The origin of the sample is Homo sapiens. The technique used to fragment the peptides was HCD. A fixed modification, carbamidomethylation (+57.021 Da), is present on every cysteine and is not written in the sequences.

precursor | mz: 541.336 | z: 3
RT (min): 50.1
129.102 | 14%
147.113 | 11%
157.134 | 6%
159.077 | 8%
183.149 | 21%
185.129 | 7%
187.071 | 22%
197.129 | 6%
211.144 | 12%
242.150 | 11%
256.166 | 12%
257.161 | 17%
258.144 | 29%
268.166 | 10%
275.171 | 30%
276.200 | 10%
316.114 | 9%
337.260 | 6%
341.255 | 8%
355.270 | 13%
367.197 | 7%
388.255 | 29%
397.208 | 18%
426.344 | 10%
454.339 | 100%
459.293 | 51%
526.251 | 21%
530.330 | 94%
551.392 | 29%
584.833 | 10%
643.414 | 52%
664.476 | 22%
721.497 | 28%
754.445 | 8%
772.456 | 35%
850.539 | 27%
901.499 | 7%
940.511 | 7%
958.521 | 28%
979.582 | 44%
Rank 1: KLIVPLGEELAAIQK
Estimated probability: 99%
Modifications: none
Chemical formula: C75H132N18O21
Monoisotopic mass: 1620.9814 Da
Share of listed intensity explained: 98%
Protein: Fanconi anemia group M protein (FANCM, Q8IYD8)
Location: 288-302
Organism: Homo sapiens
Measured neutral mass: 1620.986 Da
Order not shown by the fragments: K1-I3
Assignments: 129.102: y_1-H2O | 147.113: y_1 | 157.134: LA-CO internal | 159.077: GE-CO internal | 183.149: PL-CO internal | 185.129: LA internal | 187.071: GE internal | 197.129: VP internal | 211.144: PL internal | 242.150: IQ internal | 256.166: LAA internal | 257.161: y_2-H2O | 258.144: y_2-NH3 | 268.166: PLG internal | 275.171: y_2 | 276.200: b_5²⁺ | 316.114: GEE internal | 337.260: b_3-H2O | 355.270: b_3 | 388.255: y_3 | 397.208: PLGE internal | 426.344: a_4 | 454.339: b_4 | 459.293: y_4 | 526.251: PLGEE internal | 530.330: y_5 | 551.392: b_5 | 584.833: y_11²⁺ | 643.414: y_6 | 664.476: b_6 | 721.497: b_7 | 754.445: y_7-H2O | 772.456: y_7 | 850.539: b_8 | 901.499: y_8 | 940.511: y_9-H2O | 958.521: y_9 | 979.582: b_9